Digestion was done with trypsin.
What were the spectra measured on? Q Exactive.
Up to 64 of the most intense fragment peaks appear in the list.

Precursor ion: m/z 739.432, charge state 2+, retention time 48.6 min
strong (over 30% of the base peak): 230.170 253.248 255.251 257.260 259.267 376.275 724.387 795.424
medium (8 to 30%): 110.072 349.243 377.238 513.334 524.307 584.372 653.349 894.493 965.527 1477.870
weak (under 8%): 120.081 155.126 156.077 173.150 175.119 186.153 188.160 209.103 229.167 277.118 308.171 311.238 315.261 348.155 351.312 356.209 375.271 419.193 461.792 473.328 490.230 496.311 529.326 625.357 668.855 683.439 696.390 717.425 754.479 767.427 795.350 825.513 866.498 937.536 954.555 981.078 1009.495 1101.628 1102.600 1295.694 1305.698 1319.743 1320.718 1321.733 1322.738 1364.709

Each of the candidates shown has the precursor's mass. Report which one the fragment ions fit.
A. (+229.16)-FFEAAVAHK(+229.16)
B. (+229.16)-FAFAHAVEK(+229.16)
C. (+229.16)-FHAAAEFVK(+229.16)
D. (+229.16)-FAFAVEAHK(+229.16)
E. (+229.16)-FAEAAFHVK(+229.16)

The peptide is (+229.16)-FFEAAVAHK(+229.16) (A). Matched b and y fragment ions: 15 for A, 4 for B, 4 for C, 8 for D and 4 for E.

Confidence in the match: firm
Peak identities: 110.072 imm(H) | 120.081 imm(F) | 209.103 internal AH | 230.170 intact tag | 277.118 internal FE | 308.171 internal VAH | 348.155 internal FEA | 349.243 a1 | 376.275 y1 | 377.238 b1 | 419.193 internal FEAA | 496.311 a2 | 513.334 y2 | 524.307 b2 | 584.372 y3 | 625.357 a3 | 653.349 b3 | 683.439 y4 | 696.390 a4 | 724.387 b4 | 754.479 y5 | 767.427 a5 | 795.424 b5 | 825.513 y6 | 866.498 a6 | 894.493 b6 | 937.536 y7-NH3 | 954.555 y7 | 965.527 b7 | 1101.628 y8